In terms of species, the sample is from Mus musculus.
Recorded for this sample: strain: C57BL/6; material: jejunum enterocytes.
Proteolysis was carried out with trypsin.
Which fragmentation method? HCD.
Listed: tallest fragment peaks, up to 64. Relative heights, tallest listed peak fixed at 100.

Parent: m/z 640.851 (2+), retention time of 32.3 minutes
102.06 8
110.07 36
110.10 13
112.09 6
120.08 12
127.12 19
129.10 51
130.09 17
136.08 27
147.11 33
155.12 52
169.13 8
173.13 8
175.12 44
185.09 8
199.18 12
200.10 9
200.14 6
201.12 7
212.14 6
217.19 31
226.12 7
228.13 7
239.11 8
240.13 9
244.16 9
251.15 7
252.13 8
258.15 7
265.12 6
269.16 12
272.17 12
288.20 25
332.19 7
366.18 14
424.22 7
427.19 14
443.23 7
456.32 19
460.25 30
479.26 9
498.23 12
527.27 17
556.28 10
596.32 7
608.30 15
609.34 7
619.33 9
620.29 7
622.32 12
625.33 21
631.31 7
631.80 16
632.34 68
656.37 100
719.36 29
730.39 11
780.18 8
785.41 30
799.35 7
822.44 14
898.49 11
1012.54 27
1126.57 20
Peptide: [+26.0157]-KNNLEPVPSTR - 90%
Monoisotopic mass: 1279.6884 Da | Share of listed intensity explained: 48% | Protein's organism: Mus musculus | Precursor neutral mass: 1279.687 Da | Residues the ladder does not order: P6-V7, P8-T10
Annotated peaks: y1 (175.12), y4 (460.25), y6 (656.37), y7 (785.41), y8 (898.49), y9 (1012.54), y10 (1126.57), b1 (155.12), b2 (269.16), b5 (625.33), y4-17 (443.23), b2-18 (251.15), b2-17 (252.13), b3-17 (366.18), b4-17 (479.26), b5-17 (608.30), a1 (127.12), parent-17^2 (632.34), internal-PS (185.09), internal-NL-28 (200.14), internal-NL (228.13), Imm-E (102.06), Imm-R-17 (112.09)